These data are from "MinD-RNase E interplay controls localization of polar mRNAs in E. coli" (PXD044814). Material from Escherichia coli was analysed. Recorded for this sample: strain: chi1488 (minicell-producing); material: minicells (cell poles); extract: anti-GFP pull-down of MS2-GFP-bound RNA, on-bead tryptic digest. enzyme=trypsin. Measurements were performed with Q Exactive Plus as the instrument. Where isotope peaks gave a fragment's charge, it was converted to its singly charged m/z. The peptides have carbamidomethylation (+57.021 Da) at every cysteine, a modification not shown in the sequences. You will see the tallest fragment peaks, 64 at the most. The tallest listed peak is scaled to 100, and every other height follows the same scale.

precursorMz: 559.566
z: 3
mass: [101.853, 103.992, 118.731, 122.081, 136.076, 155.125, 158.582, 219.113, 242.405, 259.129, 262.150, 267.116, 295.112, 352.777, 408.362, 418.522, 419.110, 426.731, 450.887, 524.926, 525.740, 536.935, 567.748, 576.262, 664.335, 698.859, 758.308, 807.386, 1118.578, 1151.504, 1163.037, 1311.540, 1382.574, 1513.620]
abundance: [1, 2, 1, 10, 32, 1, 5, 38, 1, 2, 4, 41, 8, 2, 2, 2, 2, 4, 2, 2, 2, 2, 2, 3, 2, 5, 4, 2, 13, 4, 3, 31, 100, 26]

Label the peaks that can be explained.
807.386 is y6; 525.740 is y8²⁺ +NE; 1151.504 is y9 +T; 576.262 is y9²⁺; 1311.540 is y10 +C; 1382.574 is y11 +A; 1513.620 is y12 +M; 295.112 is b2 +YM; 567.748 is y9-NH3²⁺; 267.116 is a2; 136.076 is imm Y

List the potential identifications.
YMACTNEECKNTR
Estimated probability: 99%

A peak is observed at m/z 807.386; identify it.
m/z 807.386 corresponds to y6, i.e. the last 6 residues (ECKNTR), charge 1+.